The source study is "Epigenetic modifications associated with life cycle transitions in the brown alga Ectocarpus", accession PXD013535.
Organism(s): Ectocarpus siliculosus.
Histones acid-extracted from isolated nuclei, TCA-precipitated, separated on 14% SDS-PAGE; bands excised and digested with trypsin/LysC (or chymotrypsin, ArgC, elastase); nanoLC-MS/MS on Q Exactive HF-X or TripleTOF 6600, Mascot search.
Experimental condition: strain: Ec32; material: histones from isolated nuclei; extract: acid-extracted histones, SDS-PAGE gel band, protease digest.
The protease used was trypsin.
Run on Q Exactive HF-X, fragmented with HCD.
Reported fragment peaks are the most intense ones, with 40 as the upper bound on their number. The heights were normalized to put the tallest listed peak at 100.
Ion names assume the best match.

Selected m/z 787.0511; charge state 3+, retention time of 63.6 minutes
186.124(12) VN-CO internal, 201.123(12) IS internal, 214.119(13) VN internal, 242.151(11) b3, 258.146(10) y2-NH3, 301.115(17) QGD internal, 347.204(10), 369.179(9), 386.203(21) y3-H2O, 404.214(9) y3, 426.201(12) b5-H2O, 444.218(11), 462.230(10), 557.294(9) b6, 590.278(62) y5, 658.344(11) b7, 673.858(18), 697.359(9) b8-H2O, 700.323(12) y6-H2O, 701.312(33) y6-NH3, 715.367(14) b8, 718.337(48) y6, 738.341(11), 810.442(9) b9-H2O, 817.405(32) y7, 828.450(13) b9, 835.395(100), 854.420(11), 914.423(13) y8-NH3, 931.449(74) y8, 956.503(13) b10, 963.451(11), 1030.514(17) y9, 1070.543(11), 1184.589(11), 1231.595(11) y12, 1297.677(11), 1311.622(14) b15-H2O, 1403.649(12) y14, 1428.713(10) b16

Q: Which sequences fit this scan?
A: AGISDLTGLQGDGGSVNVQGEEQK
Confidence: secure, 99%
Not ruled out: n/a

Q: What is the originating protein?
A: fructose-bisphosphatase (FBP, D8LLS2), residues 104 to 127.